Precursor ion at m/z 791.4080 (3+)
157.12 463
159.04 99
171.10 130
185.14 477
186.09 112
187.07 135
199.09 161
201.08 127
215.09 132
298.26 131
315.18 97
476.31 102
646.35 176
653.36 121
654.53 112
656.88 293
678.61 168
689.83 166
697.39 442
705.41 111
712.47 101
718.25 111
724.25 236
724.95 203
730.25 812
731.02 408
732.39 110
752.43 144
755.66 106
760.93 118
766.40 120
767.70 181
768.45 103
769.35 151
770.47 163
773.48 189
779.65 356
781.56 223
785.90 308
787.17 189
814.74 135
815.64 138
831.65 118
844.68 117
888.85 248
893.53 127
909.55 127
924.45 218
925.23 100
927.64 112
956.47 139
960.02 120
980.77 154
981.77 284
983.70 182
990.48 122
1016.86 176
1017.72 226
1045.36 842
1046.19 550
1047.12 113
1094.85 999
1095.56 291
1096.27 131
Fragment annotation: y4 476.31, y7 769.35, y12++ 646.35, y14++ 779.65, y16++ 888.85, y19++ 1016.86, y20++ 1045.36, y20+++ 697.39, y21++ 1094.85, y21+++ 730.25, b2 185.14, y7-NH3 752.43, a2 157.12, y17++ or a10 924.45
Call: AIVGANAFAHESGIHQHGVLSEK (confidence 0.99)
Theoretical neutral mass: 2371.2033 Da
Mass error: -0.5 ppm
Share of listed intensity explained: 40%
Bonds covered: 8 of 22
Protein match: 2-isopropylmalate synthase (leuA, B8I1T7)
Location: 286-308
Neutral mass: 2371.202 Da
Order taken from the database: A1-I2, A5-A7, F8-A9, H10-E11, S12-Q16, H17-V19, L20-K23

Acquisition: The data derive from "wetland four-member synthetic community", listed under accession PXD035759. Sample details: organism: Ruminiclostridium cellulolyticum + Desulfovibrio vulgaris + Methanospirillum hungatei + Methanosaeta concilii; strain: H10 + Hildenborough + JF-1 + GP6; material: cells (quad-culture cell pellet); medium: modified VM medium with 10 g/L cellulose. Protease used: trypsin. MS instrument: LTQ Orbitrap Elite | fragmentation: HCD. Fragment m/z values are accurate only to about 0.5.